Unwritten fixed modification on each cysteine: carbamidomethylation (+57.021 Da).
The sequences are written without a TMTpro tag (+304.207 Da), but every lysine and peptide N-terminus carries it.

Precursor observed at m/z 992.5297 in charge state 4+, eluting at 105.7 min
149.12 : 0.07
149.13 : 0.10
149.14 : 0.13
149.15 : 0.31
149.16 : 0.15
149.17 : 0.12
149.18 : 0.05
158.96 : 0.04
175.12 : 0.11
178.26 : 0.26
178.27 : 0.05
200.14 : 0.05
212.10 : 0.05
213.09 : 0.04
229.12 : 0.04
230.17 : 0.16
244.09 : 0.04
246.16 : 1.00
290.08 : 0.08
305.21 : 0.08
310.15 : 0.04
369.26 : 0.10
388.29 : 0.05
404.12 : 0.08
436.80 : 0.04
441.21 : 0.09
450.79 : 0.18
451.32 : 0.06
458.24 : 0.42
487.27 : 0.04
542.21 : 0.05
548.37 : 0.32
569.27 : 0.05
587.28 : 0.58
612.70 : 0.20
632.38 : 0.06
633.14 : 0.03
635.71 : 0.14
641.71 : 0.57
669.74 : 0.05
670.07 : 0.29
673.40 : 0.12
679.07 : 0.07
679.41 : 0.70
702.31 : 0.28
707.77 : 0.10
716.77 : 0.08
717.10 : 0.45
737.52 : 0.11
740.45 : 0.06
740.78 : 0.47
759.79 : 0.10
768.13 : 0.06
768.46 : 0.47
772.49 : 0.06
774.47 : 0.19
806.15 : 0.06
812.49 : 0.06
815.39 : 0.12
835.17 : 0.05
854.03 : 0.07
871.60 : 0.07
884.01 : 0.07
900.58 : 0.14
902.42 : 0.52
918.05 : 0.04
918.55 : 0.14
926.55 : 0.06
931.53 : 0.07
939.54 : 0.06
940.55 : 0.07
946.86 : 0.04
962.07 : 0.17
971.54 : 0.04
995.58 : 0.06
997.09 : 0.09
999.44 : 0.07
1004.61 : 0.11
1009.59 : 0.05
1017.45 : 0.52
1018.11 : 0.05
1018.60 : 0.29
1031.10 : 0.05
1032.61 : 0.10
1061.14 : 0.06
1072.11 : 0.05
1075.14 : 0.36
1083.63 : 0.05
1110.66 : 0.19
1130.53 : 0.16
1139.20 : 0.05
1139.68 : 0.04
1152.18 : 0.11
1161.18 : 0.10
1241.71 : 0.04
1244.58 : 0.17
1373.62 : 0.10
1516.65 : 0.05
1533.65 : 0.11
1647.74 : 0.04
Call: KYPNKYESIIATLCENLDSLDEPDAR
Certainty: 99%
Modified residues: only the fixed ones
Elemental formula: C156[13C]21H283N37[15N]6O56S
Backbone bonds with an ion: 22 of 25
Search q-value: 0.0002
Protein match: AP-2 complex subunit beta (Ap2b1, Q9DBG3)
Observed mass: 3966.090 Da
Peaks accounted for:
| m/z | ion |
|---|---|
| 246.16 | y2 |
| 679.41 | b9+++ |
| 587.28 | y5 |
| 641.71 | b8+++ |
| 1017.45 | y9 |
| 902.42 | y8 |
| 740.78 | b11+++ |
| 717.10 | b10+++ |
| 458.24 | y4 |
| 1075.14 | b10++ |
| 1018.60 | b9++ |
| 702.31 | y6 |
| 612.70 | b7+++ |
| 774.47 | b12+++ |
| 1110.66 | b11++ |
| 450.79 | b2++ |
| 1244.58 | y11 |
| 962.07 | b8++ |
| 1130.53 | y10 |
| 900.58 | b2 |
| 918.55 | b7++ |
| 815.39 | y7 |
| 175.12 | y1 |
| 1533.65 | y13 |
| 1152.18 | b12-H2O++ |
| 737.52 | b1 |
| 369.26 | b1++ |
| 1373.62 | y12 |
| 1161.18 | b12++ |
| 441.21 | y4-NH3 |
| 305.21 | whole tag |
| 404.12 | int(CEN) |
| 290.08 | int(CE) |
| 854.03 | b6++ |
| 999.44 | y9-H2O |
| 772.49 | b5++ |
| 569.27 | y5-H2O |
| 212.10 | int(PN) |
| 1009.59 | b9-H2O++ |
| 244.09 | int(EN) |
| 213.09 | int(PD) |
| 229.12 | int(LD) |

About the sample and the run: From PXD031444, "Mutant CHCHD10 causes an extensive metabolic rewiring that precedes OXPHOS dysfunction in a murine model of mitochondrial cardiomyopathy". The origin of the sample is Mus musculus. Conditions of this sample: material: heart. The enzyme used for digestion was trypsin. MS2 spectra: HCD, acquired on Orbitrap Fusion Lumos.